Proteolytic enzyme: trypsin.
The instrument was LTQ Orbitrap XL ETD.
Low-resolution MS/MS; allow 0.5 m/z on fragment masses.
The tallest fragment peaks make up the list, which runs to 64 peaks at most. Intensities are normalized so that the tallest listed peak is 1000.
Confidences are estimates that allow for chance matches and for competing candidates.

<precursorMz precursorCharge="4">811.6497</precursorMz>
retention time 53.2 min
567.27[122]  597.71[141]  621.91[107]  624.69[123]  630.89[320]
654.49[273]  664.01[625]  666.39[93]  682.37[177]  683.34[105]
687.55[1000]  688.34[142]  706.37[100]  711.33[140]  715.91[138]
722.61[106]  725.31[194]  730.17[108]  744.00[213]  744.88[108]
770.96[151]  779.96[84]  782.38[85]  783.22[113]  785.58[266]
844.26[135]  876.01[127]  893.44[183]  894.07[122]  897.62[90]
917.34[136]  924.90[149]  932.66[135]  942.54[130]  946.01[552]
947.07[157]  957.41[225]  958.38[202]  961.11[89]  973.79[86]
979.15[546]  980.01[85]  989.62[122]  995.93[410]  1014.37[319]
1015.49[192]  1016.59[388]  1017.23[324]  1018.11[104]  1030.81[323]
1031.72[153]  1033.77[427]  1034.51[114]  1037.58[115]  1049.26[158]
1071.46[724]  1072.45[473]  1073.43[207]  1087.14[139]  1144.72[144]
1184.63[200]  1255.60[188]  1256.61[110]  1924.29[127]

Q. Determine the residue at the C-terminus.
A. K = lysine.

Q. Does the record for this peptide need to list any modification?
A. Yes. Modification entry: oxidation on M10, oxidation on M14 and carbamidomethylation on C29.

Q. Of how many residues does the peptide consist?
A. It has 31 residues.

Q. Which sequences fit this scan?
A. VPIVSAQPHM(ox)GVGM(ox)GTHSAVALGGFQDFC(cam)LK (very high, 98%)

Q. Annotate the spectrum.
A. 630.89 -> b19³⁺, 664.01 -> b20³⁺, 682.37 -> y5, 687.55 -> b21³⁺, 725.31 -> b22³⁺, 876.01 -> y16²⁺, 893.44 -> y25³⁺ or b27³⁺, 957.41 -> y7, 979.15 -> y28³⁺, 995.93 -> b29³⁺, 1014.37 -> y8, 1015.49 -> y8+i, 1016.59 -> y29³⁺, 1030.81 -> b21²⁺, 1071.46 -> y9, 1072.45 -> y9+i, 1087.14 -> b22²⁺, 1184.63 -> y10, 1255.60 -> y11, 1256.61 -> y11+i